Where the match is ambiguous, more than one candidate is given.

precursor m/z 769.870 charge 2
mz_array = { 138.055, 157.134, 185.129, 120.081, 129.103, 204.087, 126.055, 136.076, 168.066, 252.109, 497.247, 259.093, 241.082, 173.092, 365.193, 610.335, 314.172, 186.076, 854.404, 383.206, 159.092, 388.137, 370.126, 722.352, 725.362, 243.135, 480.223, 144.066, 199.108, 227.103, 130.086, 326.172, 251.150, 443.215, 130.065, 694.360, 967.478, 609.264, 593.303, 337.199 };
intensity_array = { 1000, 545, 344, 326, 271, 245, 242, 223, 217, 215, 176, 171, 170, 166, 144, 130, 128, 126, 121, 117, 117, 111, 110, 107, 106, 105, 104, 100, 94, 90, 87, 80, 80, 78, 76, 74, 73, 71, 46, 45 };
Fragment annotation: y3 +HLN = 383.206 | y5 +GG = 497.247 | y6 +I = 610.335 | y7 +D = 725.362 | y8 +E = 854.404 | y9 +I = 967.478 | b2 +AL = 185.129 | b3 +E = 314.172 | b4 +E = 443.215 | y3-H2O = 365.193 | y5-NH3 = 480.223 | y6-NH3 = 593.303 | a2 = 157.134 | int GGH = 252.109 | int EEE-H2O = 370.126 | int EEE = 388.137
Candidates, best first:
- ALEEEIEDIGGHLN (99%)
Matched intensity: 37%
Bonds covered: 9 of 13
Neutral mass: 1537.725 Da
Cleavage: one end was not made by the enzyme
Order not fixed by the main ion series: A1-L2, H12-N14

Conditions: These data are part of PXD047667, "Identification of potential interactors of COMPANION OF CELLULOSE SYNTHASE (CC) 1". The sample material stems from Arabidopsis thaliana. 10-day liquid-grown seedlings; microsomal fraction, GFP-Trap agarose immunoprecipitation, on-bead trypsin digestion, C18 desalting; LC-MS/MS on Q Exactive HF. The sample: material: seedlings; time: 10 days growth; medium: liquid half-strength Murashige and Skoog with 1% sucrose; extract: microsomal fraction, anti-GFP immunoprecipitation. Digestion enzyme: trypsin. Fragmentation was carried out by HCD, with Q Exactive HF as the instrument.